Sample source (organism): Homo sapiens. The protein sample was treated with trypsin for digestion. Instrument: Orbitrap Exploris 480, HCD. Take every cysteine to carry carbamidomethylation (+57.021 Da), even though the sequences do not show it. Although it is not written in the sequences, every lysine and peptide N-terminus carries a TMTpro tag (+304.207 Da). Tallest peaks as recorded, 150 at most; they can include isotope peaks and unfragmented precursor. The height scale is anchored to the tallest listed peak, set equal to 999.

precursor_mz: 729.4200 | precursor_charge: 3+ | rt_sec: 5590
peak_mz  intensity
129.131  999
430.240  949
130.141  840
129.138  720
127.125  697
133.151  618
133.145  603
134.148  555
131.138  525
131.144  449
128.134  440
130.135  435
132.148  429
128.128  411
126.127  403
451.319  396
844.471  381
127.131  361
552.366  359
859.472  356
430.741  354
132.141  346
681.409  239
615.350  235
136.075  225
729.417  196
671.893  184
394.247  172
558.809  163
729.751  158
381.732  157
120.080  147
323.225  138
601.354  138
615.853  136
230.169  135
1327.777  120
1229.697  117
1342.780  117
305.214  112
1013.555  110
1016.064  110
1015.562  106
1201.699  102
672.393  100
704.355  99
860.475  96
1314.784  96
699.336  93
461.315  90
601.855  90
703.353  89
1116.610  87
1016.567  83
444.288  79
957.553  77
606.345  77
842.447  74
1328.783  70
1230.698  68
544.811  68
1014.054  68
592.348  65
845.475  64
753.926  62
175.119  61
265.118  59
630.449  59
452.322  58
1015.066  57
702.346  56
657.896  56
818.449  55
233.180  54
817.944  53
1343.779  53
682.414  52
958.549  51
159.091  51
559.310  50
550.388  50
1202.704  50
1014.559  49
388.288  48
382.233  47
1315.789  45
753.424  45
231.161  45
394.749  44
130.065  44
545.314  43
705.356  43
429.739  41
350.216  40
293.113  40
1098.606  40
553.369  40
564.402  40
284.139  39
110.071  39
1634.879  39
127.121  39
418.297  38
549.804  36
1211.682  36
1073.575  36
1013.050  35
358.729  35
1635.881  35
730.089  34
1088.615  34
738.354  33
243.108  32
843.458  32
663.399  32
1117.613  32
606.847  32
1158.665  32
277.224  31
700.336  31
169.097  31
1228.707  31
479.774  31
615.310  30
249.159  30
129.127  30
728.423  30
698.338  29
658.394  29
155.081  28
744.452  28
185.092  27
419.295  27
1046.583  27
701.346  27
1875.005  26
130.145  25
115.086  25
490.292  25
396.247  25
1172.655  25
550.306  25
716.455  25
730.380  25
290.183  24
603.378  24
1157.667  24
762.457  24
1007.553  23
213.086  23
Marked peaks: 451.319 = y1 +K, 552.366 = y2 +T, 681.409 = y3 +E, 844.471 = y4 +Y, 957.553 = y5 +I, 1157.667 = y7 +SL, 1228.707 = y8 +A, 1327.777 = y9 +V, 461.315 = b1 +R, 231.161 = b1²⁺, 744.452 = b3 +PW, 859.472 = b4 +N[+0.9840], 430.240 = b4²⁺, 479.774 = b5²⁺ +V, 1116.610 = b7 +AS, 558.809 = b7²⁺, 1229.697 = b8 +L, 615.350 = b8²⁺, 1342.780 = b9 +I, 671.893 = b9²⁺, 753.424 = b10²⁺ +Y, 1634.879 = b11 +E, 817.944 = b11²⁺, 663.399 = y3-H2O, 842.447 = b4-NH3, 1098.606 = b7-H2O, 549.804 = b7-H2O²⁺, 1211.682 = b8-H2O, 606.345 = b8-H2O²⁺, 716.455 = a3, 1088.615 = a7, 1201.699 = a8, 1314.784 = a9, 729.417 = parent³⁺, 265.118 = int. YE-CO, 284.139 = int. PW, 293.113 = int. YE, 136.075 = immonium Y, 159.091 = immonium W, 305.214 = intact tag, 126.127 = tag reporter, 127.121 = tag reporter, 127.125 = tag reporter, 127.131 = tag reporter, 128.128 = tag reporter, 128.134 = tag reporter, 129.127 = tag reporter, 129.131 = tag reporter, 129.138 = tag reporter, 130.135 = tag reporter, 130.141 = tag reporter, 130.145 = tag reporter, 131.138 = tag reporter, 131.144 = tag reporter, 132.141 = tag reporter, 132.148 = tag reporter, 133.145 = tag reporter, 133.151 = tag reporter, 134.148 = tag reporter, 430.741 = b4²⁺+i, 452.322 = y1+i, 550.306 = b7-H2O²⁺+i, 553.369 = y2+i, 559.310 = b7²⁺+i, 606.847 = b8-H2O²⁺+i, 615.853 = b8²⁺+i, 672.393 = b9²⁺+i, 682.414 = y3+i, 729.751 = parent³⁺+i, 730.089 = parent³⁺+2i, 753.926 = b10²⁺+i, 818.449 = b11²⁺+i, 843.458 = b4-NH3+i, 845.475 = y4+i, 860.475 = b4+i, 958.549 = y5+i, 1117.613 = b7+i, 1158.665 = y7+i, 1202.704 = a8+i, 1230.698 = b8+i, 1315.789 = a9+i, 1328.783 = y9+i, 1343.779 = b9+i, 1635.881 = b11+i
Suggested sequence: RPWN[+0.9840]VASLIYETK - 0.99
PTMs: deamidation on N4
Formula: C89[13C]14H162N20[15N]4O27
Calculated mass: 2185.2392 Da
Error: -0.5 ppm
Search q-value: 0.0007
Source protein: Complement component C9 (C9, P02748)
Protein positions: 195-207
Organism: Homo sapiens
Observed mass: 2185.238 Da